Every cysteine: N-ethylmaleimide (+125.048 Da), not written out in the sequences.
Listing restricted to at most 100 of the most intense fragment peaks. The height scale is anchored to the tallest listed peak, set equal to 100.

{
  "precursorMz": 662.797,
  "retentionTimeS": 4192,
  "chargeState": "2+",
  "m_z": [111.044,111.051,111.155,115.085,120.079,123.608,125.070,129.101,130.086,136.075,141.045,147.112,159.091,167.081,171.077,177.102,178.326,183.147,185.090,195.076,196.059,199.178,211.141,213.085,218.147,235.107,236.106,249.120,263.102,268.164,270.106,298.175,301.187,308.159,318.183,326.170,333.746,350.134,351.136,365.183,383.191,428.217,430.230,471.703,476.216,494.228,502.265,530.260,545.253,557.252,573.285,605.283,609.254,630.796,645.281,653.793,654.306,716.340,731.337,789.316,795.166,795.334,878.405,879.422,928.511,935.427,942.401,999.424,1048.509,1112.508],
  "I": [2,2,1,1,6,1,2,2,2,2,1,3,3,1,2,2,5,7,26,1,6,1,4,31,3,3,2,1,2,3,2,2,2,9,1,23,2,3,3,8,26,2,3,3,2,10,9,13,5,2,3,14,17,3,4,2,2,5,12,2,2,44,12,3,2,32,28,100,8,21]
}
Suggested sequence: DPLGFWDEM[Oxidation]AK [99%]
Modified residues: oxidation on M9
Calculated monoisotopic mass: 1323.5805 Da
Matched intensity: 89%
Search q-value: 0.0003
Order not shown by the fragments: none
Peak annotations:
- 147.112: y1 +K
- 218.147: y2 +A
- 365.183: y3 +M[Oxidation]
- 494.228: y4 +E
- 609.254: y5 +D
- 795.334: y6 +W
- 942.401: y7 +F
- 471.703: y7 2+
- 999.424: y8 +G
- 1112.508: y9 +L
- 605.283: y10 2+ +P
- 213.085: b2 +DP
- 326.170: b3 +L
- 383.191: b4 +G
- 530.260: b5 +F
- 716.340: b6 +W
- 129.101: y1-H2O
- 130.086: y1-NH3
- 301.187: y3-CH4SO
- 430.230: y4-CH4SO
- 476.216: y4-H2O
- 545.253: y5-CH4SO
- 731.337: y6-CH4SO
- 878.405: y7-CH4SO
- 935.427: y8-CH4SO
- 1048.509: y9-CH4SO
- 573.285: y10-CH4SO 2+
- 195.076: b2-H2O
- 308.159: b3-H2O
- 185.090: a2
- 298.175: a3
- 502.265: a5
- 630.796: prec-CH4SO 2+
- 653.793: prec-H2O 2+
- 183.147: internal-PL-CO
- 211.141: internal-PL
- 268.164: internal-PLG
- 318.183: internal-LGF
- 120.079: imm. F
- 159.091: imm. W

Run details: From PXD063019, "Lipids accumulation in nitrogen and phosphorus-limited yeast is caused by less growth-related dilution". Species in the dataset: Yarrowia lipolytica and Rhodotorula toruloides. The sample: strain: IFO0880; material: cells; method: label-free data-dependent acquisition, Orbitrap Fusion Lumos. The protease used was trypsin. Fragmentation method: HCD.